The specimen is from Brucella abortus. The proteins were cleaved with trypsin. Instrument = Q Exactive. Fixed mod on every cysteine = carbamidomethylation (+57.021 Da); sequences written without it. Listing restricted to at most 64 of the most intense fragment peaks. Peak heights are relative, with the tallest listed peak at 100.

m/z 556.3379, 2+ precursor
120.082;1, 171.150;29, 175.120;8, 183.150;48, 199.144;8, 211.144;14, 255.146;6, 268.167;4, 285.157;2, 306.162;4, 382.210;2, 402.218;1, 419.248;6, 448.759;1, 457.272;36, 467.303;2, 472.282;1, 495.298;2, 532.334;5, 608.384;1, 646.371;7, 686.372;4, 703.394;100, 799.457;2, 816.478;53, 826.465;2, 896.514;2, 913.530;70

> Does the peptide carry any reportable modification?
No.

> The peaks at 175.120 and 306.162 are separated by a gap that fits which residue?
Subtraction gives 131.042, which matches the residue mass of methionine (M) (131.040).

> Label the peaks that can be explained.
171.15 → a2
175.12 → y1
183.15 → int(PL-28)
199.14 → b2
211.14 → int(PL)
268.17 → int(PLG)
285.16 → int(LGN)
306.16 → y2
382.21 → int(PLGN)
402.22 → y3-17
419.25 → y3
448.76 → y8-17^2
457.27 → y8^2
495.30 → int(PLGNL)
532.33 → y4
646.37 → y5
686.37 → y6-17
703.39 → y6
799.46 → y7-17
816.48 → y7
896.51 → y8-17
913.53 → y8

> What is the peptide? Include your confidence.
VVPLGNLLMR
Conf.: near certain

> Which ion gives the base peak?
The signal at m/z 703.394 corresponds to y6, namely the last 6 residues (GNLLMR), charge 1+.